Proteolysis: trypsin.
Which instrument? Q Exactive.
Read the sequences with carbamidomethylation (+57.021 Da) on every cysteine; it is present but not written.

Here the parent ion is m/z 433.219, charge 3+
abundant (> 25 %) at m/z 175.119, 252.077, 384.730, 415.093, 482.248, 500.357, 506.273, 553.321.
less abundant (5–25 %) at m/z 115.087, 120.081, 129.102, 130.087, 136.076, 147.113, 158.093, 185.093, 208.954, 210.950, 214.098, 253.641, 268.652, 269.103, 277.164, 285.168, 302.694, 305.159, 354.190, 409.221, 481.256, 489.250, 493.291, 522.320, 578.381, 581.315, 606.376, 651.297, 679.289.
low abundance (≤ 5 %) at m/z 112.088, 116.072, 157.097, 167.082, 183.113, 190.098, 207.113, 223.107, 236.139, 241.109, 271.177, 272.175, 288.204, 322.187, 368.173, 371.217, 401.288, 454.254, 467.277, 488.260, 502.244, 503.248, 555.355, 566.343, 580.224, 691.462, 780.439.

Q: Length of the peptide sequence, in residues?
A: It contains 10 residues.

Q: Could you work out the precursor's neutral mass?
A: 1296.635 Da; that is (m/z − 1.00728) times 3.

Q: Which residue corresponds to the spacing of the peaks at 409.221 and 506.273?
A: The residue mass of proline (P) is 97.053, which matches the gap of 97.052.

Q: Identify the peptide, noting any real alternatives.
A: RQS[Phospho]QVIPSFR (0.99)

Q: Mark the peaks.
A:
- 112.09: immonium R-NH3
- 120.08: immonium F
- 157.10: internal PS-CO
- 158.09: y1-NH3+
- 167.08: internal PS-H2O
- 175.12: y1+
- 185.09: internal PS
- 253.64: y4++
- 285.17: b2+
- 305.16: y2-NH3+
- 322.19: y2+
- 354.19: b3-H3PO4+
- 409.22: y3+
- 482.25: b4-H3PO4+
- 488.26: y4-H2O+
- 489.25: y4-NH3+
- 506.27: y4+
- 580.22: b4+
- 581.32: b5-H3PO4+
- 651.30: a5+
- 679.29: b5+

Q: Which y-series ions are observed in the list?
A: y1, y2, y3 and y4.

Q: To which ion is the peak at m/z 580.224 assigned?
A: The signal at m/z 580.224 is annotated b4+: the first 4 residues (RQSQ), charge 1+.